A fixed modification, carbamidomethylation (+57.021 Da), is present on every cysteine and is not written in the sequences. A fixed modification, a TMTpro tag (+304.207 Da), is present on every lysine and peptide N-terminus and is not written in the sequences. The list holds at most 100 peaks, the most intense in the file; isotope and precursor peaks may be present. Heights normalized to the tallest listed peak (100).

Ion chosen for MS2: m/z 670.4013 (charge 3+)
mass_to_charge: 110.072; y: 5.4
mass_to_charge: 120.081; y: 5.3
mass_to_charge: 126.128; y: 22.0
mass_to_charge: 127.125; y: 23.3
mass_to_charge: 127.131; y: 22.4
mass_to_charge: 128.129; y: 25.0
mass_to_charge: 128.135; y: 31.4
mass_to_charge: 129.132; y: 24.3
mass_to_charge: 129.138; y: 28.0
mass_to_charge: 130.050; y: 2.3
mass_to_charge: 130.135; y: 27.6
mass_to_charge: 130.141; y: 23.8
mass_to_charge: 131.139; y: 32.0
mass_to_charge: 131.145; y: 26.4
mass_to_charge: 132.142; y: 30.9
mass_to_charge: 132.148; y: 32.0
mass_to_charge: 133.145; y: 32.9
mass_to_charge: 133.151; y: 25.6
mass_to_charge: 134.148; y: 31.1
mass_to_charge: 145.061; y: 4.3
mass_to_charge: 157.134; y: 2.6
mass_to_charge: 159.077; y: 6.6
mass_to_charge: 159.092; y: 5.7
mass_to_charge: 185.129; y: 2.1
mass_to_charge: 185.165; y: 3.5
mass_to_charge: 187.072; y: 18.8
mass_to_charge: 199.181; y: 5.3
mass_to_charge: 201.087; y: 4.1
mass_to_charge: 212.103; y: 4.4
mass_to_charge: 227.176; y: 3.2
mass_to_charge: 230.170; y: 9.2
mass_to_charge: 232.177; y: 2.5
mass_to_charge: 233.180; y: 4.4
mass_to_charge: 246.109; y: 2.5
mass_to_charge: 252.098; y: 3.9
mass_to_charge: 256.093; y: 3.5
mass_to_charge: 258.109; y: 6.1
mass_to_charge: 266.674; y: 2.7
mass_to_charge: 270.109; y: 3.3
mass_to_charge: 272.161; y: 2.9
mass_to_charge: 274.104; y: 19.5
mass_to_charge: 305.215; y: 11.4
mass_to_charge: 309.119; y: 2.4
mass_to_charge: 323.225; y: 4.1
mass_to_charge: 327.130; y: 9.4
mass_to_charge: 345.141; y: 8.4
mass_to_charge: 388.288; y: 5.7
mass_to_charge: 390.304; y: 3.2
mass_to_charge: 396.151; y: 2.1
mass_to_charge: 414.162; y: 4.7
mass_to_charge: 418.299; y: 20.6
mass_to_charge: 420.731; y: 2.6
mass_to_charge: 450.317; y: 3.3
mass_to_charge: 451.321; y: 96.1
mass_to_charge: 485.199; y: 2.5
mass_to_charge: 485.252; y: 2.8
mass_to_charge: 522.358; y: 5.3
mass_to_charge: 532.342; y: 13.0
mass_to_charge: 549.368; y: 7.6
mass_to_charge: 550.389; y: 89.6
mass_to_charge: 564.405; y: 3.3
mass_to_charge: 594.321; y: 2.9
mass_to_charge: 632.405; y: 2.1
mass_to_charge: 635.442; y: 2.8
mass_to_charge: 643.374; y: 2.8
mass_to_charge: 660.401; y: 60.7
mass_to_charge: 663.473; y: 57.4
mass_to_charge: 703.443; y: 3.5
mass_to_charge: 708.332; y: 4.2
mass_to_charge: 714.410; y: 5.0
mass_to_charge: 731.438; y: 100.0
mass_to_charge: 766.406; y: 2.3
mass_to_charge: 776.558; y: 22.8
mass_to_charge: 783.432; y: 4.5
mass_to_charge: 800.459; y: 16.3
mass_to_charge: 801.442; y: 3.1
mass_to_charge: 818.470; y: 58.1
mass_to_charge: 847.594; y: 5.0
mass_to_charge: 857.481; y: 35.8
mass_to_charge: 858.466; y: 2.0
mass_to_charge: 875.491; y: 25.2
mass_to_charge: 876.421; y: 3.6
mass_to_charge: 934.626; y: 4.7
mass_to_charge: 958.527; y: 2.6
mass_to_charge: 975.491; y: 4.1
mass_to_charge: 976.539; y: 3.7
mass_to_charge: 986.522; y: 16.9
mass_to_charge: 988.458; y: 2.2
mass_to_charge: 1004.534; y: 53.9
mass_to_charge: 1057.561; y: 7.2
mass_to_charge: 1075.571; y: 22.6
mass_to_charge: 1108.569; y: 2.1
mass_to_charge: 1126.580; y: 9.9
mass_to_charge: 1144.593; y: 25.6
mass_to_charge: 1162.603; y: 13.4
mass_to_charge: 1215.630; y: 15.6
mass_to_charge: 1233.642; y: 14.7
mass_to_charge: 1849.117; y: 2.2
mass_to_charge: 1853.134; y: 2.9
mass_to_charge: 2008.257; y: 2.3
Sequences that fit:
1. INQASGEASAILVK [0.99]
Mods: only the fixed ones; Calculated monoisotopic mass: 2008.1814 Da; Intensity explained: 89%; From protein: Stomatin-like protein 2, mitochondrial (STOML2, A0A9F2RA64); Position in protein: 128-141; Organism: Python bivittatus
Assignments: b4 = 731.44; y1 = 451.32; y2 = 550.39; b3 = 660.40; b5 = 818.47; y3 = 663.47; b7 = 1004.53; b6-H2O = 857.48; reporter = 133.15; reporter = 131.14; reporter = 132.15; reporter = 128.14; reporter = 134.15; reporter = 132.14; reporter = 129.14; reporter = 130.14; reporter = 131.15; b9-H2O = 1144.59; reporter = 133.15; b6 = 875.49; reporter = 128.13; reporter = 129.13; reporter = 130.14; reporter = 127.13; y4 = 776.56; b8 = 1075.57; reporter = 127.13; reporter = 126.13; b1 = 418.30; int(SGE) = 274.10; int(GE) = 187.07; b7-H2O = 986.52; b5-H2O = 800.46; b10-H2O = 1215.63; b10 = 1233.64; b9 = 1162.60; b2 = 532.34; intact tag = 305.22; int(ASGE) = 345.14; b8-H2O = 1057.56; int(AS) = 159.08; int(GEA) = 258.11; int(IL-CO) = 199.18; y5 = 847.59; b4-NH3 = 714.41; y6 = 934.63; int(SG) = 145.06; int(EA) = 201.09; a7 = 976.54; int(SGE-H2O) = 256.09; a4 = 703.44; a1 = 390.30; int(IL) = 227.18; b5-NH3 = 801.44; int(SAI) = 272.16; b3-NH3 = 643.37; int(AI-CO) = 157.13; int(AI) = 185.13; a3 = 632.41; b6-NH3 = 858.47

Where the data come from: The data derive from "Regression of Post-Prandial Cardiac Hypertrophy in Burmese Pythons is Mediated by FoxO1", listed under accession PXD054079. The origin of the sample is Python bivittatus. Sample details: material: heart ventricle tissue; mixed: pooled feeding timepoints (TMT multiplex). The proteins underwent trypsin digestion. Spectra from Q Exactive HF-X. The peak lists were processed by MaxQuant, which moves fragments of known charge to their 1+ m/z.